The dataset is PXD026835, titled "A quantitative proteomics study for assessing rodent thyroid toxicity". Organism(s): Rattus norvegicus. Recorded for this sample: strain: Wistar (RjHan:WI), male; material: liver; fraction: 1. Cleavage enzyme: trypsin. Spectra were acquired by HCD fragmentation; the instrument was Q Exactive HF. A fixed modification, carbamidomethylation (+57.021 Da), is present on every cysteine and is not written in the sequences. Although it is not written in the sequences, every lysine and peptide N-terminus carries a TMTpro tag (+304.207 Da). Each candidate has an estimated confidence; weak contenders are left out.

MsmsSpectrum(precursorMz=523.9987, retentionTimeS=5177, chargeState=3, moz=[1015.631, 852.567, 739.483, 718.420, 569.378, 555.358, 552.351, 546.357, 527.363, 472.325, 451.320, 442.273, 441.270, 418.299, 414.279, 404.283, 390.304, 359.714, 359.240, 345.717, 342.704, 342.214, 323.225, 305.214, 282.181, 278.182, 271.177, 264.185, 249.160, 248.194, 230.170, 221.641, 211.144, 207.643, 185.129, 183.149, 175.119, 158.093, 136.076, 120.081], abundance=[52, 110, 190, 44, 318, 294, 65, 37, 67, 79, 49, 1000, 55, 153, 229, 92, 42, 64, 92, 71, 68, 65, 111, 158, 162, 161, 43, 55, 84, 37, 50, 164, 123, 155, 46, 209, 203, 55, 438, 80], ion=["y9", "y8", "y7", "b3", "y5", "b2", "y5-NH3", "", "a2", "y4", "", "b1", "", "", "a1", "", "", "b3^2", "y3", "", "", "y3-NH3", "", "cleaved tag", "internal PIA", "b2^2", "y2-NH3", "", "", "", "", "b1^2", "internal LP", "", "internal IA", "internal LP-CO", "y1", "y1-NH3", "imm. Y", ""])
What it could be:
1. HIYLGLPIALR, 0.99
Modifications: only the fixed ones
Calculated monoisotopic mass: 1568.9727 Da
Precursor mass error: +1.0 ppm
Matched intensity: 80%
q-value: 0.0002
Protein: Solute carrier organic anion transporter family member 1A1 (Slco1a1, P46720)
Position in protein: 599-609
Taxon: Rattus norvegicus
Measured neutral mass: 1568.974 Da